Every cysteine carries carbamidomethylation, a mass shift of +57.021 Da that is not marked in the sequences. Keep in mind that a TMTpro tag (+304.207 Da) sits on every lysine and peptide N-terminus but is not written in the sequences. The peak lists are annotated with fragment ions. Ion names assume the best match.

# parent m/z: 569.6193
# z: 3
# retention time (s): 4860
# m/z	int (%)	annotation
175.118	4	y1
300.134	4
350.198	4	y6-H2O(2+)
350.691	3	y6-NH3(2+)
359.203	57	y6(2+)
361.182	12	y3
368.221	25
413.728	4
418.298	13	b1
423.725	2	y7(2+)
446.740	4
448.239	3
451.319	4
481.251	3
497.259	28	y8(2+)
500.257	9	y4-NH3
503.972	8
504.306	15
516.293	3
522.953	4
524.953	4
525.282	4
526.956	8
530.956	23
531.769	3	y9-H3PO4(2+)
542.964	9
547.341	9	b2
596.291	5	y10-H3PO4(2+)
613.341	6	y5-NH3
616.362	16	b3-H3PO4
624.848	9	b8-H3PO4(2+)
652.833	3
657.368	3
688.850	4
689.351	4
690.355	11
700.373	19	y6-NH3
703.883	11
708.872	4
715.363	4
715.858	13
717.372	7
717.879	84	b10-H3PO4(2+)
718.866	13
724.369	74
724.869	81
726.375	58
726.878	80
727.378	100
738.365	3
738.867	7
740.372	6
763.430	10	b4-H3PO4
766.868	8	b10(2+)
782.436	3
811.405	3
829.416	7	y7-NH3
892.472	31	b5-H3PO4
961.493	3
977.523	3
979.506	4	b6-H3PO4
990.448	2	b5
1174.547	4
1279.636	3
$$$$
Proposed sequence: LES[Phospho]FESLRGER, 0.99
Mods: phosphorylation on S3 | Calculated mass: 1705.8361 Da | Backbone bonds with an ion: 7 of 10 | Organism: Mus musculus | Measured neutral mass: 1705.836 Da | Residues whose order the peaks leave open: S6-R8, G9-E10

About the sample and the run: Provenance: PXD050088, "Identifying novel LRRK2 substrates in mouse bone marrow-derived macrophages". Sampled organism(s): Mus musculus. Recorded for this sample: material: bone marrow-derived macrophages. Digested with trypsin. Mass spectrometer: Orbitrap Eclipse. Fragmentation method: CID.